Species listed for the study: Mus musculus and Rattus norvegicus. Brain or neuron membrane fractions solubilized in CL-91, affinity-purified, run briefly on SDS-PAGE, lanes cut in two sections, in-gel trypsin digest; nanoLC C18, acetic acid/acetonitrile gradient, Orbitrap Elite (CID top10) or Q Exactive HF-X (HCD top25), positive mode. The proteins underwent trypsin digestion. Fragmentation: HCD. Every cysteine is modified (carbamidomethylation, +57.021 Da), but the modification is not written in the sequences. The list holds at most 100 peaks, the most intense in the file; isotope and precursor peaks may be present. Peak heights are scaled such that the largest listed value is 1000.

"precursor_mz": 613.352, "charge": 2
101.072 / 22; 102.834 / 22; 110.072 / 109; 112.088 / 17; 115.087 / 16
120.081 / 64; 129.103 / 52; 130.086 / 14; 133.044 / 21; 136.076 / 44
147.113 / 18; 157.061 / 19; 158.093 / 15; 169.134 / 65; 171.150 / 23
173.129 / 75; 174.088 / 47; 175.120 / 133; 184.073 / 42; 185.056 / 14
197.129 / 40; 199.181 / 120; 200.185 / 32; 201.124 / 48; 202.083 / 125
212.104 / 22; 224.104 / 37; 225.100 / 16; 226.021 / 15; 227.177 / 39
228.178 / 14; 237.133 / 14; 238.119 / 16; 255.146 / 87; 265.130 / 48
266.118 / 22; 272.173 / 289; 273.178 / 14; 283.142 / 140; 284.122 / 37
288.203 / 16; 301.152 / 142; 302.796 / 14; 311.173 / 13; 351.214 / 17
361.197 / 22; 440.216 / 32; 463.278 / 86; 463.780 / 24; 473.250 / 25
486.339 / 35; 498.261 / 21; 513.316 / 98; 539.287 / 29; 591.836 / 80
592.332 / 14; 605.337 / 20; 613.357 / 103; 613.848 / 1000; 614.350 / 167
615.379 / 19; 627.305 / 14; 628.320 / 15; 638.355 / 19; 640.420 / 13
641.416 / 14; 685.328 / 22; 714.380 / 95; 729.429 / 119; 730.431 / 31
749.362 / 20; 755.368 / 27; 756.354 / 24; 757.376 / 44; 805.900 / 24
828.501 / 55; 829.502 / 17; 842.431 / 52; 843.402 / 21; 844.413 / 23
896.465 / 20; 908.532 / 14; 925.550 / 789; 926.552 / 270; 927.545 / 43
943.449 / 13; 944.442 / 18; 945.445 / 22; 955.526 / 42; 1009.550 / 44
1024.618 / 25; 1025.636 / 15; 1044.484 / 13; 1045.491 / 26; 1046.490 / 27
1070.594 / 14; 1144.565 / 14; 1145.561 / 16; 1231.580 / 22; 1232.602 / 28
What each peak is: 175.120 y1, 288.203 y2, 486.339 y4, 615.379 y5, 729.429 y6, 828.501 y7, 925.550 y8, 463.278 y8(2+), 1024.618 y9, 202.083 b2, 301.152 b3, 158.093 y1-NH3, 908.532 y8-NH3, 184.073 b2-H2O, 185.056 b2-NH3, 283.142 b3-H2O, 284.122 b3-NH3, 174.088 a2, 169.134 internal VP-CO, 197.129 internal VP, 311.173 internal PVN, 440.216 internal PVNE, 539.287 internal PVNEV, 638.355 internal PVNEVV, 112.088 imm R-NH3, 463.780 y8(2+) isotope, 730.431 y6 isotope, 829.502 y7 isotope, 926.552 y8 isotope
Sequences that fit:
1) NSVPVNEVVIR | 0.99
Mods: none
Chemical formula: C53H92N16O17
Theoretical neutral mass: 1224.6826 Da
Intensity explained: 39%
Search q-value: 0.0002
Measured neutral mass: 1224.689 Da
Order taken from the database: N1-S2